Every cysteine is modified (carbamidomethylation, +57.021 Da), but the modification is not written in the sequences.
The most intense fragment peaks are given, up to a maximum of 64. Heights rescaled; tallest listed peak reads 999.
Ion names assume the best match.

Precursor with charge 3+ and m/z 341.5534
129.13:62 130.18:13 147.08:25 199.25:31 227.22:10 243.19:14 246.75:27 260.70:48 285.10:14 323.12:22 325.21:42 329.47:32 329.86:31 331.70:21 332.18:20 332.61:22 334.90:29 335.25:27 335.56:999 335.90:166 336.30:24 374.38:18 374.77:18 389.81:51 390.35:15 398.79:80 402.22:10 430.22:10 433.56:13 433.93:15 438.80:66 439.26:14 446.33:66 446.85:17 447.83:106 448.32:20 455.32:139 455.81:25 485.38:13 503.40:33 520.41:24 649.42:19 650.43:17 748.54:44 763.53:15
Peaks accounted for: 147.08 (y1); 199.25 (a2); 325.21 (b5^2+); 335.56 (parent-H2O^3+); 398.79 (y6^2+); 438.80 (b7^2+); 455.32 (y7^2+); 503.40 (y4); 520.41 (b4); 748.54 (b6)
Candidates, best first: {"IIRHEVKK": "secure"}
Molecular formula: C46H83N15O11
Matched intensity: 59%
Cleavages seen: 6 of 7
Order taken from the database: R3-H4

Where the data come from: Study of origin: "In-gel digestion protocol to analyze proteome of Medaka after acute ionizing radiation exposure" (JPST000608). Adult wild-type Medaka were either sham-exposed or acutely exposed to 0.5 Gy of caesium-137 gamma radiation, then dissected 24 h later into carcasses, organs and intestines. Tissue proteomes were compared by SDS-PAGE lane fractionation, in-gel tryptic digestion and LC-MS/MS to find radiation-responsive proteins. For digestion, trypsin was used. Fragment m/z values are accurate only to about 0.5.